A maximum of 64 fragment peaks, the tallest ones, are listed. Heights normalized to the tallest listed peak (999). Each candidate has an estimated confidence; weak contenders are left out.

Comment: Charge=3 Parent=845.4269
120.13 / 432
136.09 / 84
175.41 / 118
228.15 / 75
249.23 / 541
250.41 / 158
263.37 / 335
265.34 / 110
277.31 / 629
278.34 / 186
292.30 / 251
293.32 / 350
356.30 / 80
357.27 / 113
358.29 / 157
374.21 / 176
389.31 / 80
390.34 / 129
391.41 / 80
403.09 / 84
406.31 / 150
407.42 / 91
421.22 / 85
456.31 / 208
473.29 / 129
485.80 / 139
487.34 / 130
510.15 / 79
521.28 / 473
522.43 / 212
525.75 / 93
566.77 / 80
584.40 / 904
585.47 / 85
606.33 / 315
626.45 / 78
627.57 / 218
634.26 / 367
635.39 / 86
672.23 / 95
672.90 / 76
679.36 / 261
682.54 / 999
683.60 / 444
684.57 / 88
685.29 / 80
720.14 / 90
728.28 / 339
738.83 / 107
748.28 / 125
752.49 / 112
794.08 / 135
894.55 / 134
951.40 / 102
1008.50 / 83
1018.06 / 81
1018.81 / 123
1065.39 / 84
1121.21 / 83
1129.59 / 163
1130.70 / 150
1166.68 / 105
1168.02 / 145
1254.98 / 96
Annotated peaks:
389.31 y3
585.47 y5
293.32 y5^2+
682.54 y6
627.57 y12^2+
728.28 y14^2+
794.08 y15^2+
894.55 y17^2+
951.40 y18^2+
672.23 y19^3+
1065.39 y20^2+
1129.59 y21^2+
277.31 b2
406.31 b3
521.28 b4
634.26 b5
249.23 a2
1166.68 b10 or y11
120.13 imm. F
522.43 b4 iso1
635.39 b5 iso1
683.60 y6 iso1
Assignment: FEEDIINSMSN(deam)SPATSKPPVTLR, leaning; else FEEDIIN(deam)SMSNSPATSKPPVTLR, doubtful
Localization is not certain.
Measured neutral mass: 2533.259 Da

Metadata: This sample is of Mus musculus origin. The study profiles the retinal proteome of three inherited retinal degeneration mouse models (rd10, RhoP23H/WT and Rpe65 knockout) against age- and sex-matched wild-type mice to find shared disease pathways and drug targets in retinitis pigmentosa. Cohorts were raised at two institutions and measured in three facilities with data-dependent or data-independent acquisition. The runs here are P23H heterozygous retinas from one data-dependent acquisition cohort. The sample: material: retina; genotype: RhoP23H/WT heterozygous; health: retinitis pigmentosa model (autosomal dominant). Enzyme: trypsin. Data were collected with HCD fragmentation on Orbitrap Fusion Lumos. MS2 resolution: low (0.5 m/z tolerance).